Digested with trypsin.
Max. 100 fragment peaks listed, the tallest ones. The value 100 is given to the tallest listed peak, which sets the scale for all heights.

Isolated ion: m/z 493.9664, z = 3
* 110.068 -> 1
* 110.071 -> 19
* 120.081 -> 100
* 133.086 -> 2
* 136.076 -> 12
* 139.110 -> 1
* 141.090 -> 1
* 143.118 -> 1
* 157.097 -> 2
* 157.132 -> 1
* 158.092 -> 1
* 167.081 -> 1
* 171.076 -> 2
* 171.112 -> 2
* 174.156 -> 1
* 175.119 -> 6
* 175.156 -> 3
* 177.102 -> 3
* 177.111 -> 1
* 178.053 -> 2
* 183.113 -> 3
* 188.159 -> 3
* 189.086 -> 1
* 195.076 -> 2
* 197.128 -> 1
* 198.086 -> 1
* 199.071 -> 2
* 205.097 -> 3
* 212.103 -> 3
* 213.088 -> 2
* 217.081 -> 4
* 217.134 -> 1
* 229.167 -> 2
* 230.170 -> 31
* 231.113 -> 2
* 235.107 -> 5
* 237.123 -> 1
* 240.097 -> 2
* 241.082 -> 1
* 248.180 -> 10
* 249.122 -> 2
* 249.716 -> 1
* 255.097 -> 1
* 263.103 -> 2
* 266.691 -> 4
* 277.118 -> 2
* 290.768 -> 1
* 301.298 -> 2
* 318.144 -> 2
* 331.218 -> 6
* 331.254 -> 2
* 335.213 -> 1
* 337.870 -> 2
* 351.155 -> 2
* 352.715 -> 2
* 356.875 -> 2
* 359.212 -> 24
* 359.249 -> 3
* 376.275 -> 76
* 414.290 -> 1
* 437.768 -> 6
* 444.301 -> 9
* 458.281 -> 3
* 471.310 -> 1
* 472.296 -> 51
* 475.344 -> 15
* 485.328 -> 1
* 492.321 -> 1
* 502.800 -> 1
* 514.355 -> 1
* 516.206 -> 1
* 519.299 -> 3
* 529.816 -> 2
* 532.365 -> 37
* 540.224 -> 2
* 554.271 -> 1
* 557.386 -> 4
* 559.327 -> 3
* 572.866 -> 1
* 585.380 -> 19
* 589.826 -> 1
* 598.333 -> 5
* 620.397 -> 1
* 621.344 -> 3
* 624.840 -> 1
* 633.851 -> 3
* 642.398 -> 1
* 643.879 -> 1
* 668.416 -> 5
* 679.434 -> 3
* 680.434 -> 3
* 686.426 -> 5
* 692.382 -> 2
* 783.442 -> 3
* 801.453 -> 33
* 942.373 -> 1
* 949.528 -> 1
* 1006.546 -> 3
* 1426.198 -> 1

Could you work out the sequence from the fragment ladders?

With m/z 493.9664 and charge 3+, the precursor has a neutral mass of 1478.877 Da.

y series, reading in from the C-terminus, initial value water plus a proton (19.018):
y1 376.275: +357.257 = K(+229.16)
y2 475.344: +99.069 = V
y3 532.365: +57.021 = G
y4 679.434: +147.069 = F
The gap from the last y ion to the whole peptide (MH+) is 800.45, which corresponds to an unassigned stretch

b series, read from the N-terminus, starting from a proton (1.007):
b1 359.212: +358.205 = E with the terminal +229.16
b2 472.296: +113.084 = L/I
b3 585.380: +113.084 = L/I
b4 686.426: +101.046 = T
b5 801.453: +115.027 = D

matched_peptide = [+229.1629]-ELITDFGVK[+229.1629]; calculated_mass = 1478.875 Da. Caveat: nothing in these steps tells L from I.

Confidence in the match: very strong, 99%
Assigned peaks: 120.081 F immonium, 376.275 y1, 472.296 b2, 532.365 y3, 801.453 b5, 230.170 whole tag, 359.212 b1, 585.380 b3, 475.344 y2, 444.301 a2, 331.218 a1, 686.426 b4, 668.416 b4-H2O, 235.107 int DF-CO, 217.081 int TD, 557.386 a3, 783.442 b5-H2O, 679.434 y4, 205.097 int FG, 359.249 y1-NH3, 177.102 int FG-CO, 263.103 int DF, 157.097 int GV, 199.071 int TD-H2O, 514.355 y3-H2O, 189.086 int TD-CO